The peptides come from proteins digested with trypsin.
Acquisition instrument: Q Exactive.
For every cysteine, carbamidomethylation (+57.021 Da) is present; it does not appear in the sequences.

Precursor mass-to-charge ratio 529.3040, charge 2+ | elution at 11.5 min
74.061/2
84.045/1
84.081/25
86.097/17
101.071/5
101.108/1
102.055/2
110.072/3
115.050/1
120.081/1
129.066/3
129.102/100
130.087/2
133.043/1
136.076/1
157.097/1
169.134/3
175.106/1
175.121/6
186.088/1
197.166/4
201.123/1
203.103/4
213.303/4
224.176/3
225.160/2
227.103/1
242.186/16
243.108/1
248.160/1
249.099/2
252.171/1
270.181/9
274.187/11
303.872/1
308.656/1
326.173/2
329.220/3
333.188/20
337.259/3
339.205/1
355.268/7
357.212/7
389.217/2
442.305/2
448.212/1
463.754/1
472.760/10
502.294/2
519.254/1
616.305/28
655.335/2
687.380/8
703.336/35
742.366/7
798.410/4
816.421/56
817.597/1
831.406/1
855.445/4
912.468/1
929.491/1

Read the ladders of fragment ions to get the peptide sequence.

The precursor, m/z 529.3040 with charge state 2+, has neutral mass 1056.593 Da.

y series, reading in from the C-terminus, initial value water plus a proton (19.018):
y1 175.121: +156.103 = R
y3 333.188: +158.067 = possibly A + S, or G + T
y4 448.212: +115.024 = D
y5 519.254: +71.042 = A
y6 616.305: +97.051 = P
y7 703.336: +87.031 = S
y8 816.421: +113.085 = L/I
What is left from the last y ion to MH+: 241.18 = possibly K + L/I

b-ion series, N-terminus onward, starting at 1.007 (a proton):
b2 242.186: +241.179 = possibly K + L/I
b3 355.268: +113.082 = L/I
b4 442.305: +87.037 = S

The steps fix <241.179>LSPAD<158.067>R, where a mass stands for residues that they leave open. L stands for leucine or isoleucine, which have the same mass.

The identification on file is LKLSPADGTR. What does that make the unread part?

The gap of 241.179 is LK, calculated 241.179.
The gap of 158.067 is GT, calculated 158.069.
Its calculated mass is 1056.593 Da, and the precursor gives 1056.593.

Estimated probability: 99%
Identified fragments: imm(T) at 74.061 | imm(K-17) at 84.081 | imm(L/I) at 86.097 | imm(K) at 101.108 | y1 at 175.121 | internal LS at 201.123 | b2-18 at 224.176 | b2-17 at 225.160 | b2 at 242.186 | b5^2 at 270.181 | y6^2 at 308.656 | internal KLS at 329.220 | y3 at 333.188 | b3-18 at 337.259 | b3 at 355.268 | b4 at 442.305 | y4 at 448.212 | y9-18^2 at 463.754 | y9^2 at 472.760 | y5 at 519.254 | y6 at 616.305 | y7 at 703.336 | y8-18 at 798.410 | y8 at 816.421